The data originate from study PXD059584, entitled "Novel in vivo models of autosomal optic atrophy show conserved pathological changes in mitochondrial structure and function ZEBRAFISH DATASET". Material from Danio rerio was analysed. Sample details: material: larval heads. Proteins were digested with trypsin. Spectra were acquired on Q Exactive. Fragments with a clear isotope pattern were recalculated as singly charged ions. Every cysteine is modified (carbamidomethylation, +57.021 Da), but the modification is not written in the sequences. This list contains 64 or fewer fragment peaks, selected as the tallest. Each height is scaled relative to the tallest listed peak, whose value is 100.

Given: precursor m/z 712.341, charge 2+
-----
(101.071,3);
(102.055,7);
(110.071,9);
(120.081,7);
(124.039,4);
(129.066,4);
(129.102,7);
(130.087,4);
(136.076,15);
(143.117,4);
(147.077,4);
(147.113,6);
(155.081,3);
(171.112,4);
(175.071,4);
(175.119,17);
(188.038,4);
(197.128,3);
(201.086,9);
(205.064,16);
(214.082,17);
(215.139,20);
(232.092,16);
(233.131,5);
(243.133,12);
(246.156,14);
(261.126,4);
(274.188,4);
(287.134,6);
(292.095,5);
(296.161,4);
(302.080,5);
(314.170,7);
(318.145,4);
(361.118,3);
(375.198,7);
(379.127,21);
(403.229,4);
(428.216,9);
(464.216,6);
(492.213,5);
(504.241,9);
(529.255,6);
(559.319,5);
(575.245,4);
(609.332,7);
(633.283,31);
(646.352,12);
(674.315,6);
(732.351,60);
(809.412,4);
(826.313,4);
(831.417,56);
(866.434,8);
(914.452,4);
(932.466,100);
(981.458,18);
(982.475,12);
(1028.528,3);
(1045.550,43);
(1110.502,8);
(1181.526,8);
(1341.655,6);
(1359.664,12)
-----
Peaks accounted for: y1 (175.12), y2 (246.16), y3 (375.20), y4 (504.24), y5 (633.28), y6 (732.35), y7 (831.42), y8 (932.47), y9 (1045.55), b2 (175.07), b3 (232.09), b4 (379.13), b5 (492.21), y8-H2O (914.45), y9-NH3 (1028.53), b3-H2O (214.08), b4-H2O (361.12), b5-CH4SO (428.22), b6-H2O (575.25), b7-H2O (674.32), a2 (147.08), a5 (464.22), internal LT-H2O (197.13), internal EA (201.09), internal GM(+15.99) (205.06), internal LT (215.14), internal M(+15.99)L-CO (233.13), internal M(+15.99)L (261.13), internal SGM(+15.99) (292.10), E immonium (102.06)
Suggested sequence: SSGM(+15.99)LTVVEEEAR (confidence 99%)
Mods: oxidation on M4; Cleavages seen: 11 of 12; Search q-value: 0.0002; Observed mass: 1422.667 Da; Order not fixed by the main ion series: none